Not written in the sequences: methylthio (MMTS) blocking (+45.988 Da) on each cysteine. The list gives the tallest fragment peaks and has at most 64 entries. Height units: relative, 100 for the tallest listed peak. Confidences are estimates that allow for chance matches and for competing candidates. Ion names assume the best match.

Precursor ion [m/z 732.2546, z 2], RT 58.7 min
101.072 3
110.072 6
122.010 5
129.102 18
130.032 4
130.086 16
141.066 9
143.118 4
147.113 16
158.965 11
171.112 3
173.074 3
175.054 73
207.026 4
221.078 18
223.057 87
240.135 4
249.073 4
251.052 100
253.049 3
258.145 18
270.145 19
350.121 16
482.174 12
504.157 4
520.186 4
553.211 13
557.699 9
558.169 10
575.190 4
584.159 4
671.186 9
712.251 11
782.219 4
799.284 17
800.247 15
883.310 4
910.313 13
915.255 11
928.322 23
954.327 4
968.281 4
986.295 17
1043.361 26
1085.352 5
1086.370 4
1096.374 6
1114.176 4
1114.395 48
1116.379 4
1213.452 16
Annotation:
mz,ion
147.113,y1 +K
504.157,y4 +GCE[+21.9819]
575.190,y5 +A
712.251,y6 +H
799.284,y7 +S
928.322,y8 +E
1043.361,y9 +D
1114.395,y10 +A
557.699,y10++
1213.452,y11 +V
251.052,b2 +TC
350.121,b3 +V
129.102,y1-H2O
130.086,y1-NH3
558.169,y5-NH3
910.313,y8-H2O
1096.374,y10-H2O
223.057,a2
143.118,int VA-CO
171.112,int VA
207.026,int GC
221.078,int CV-CO
249.073,int CV
110.072,imm(H)
Assignment: TCVADESHAGCEK plus a sodium ion in place of a proton (+21.982 Da), site not determined
Confidence: 90%
Species: Bos taurus

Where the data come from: Biological source: Homo sapiens. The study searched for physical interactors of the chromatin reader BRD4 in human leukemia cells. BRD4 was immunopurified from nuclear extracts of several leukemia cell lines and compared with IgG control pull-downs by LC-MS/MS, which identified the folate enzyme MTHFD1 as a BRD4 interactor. Sample conditions: material: nuclear extract of leukemia cells; treatment: anti-BRD4 pull-down; extract: BRD4 immunopurification, on-bead digest. Protease for the digest: trypsin. The peptide ions were fragmented by HCD; the mass spectrometer was Q Exactive.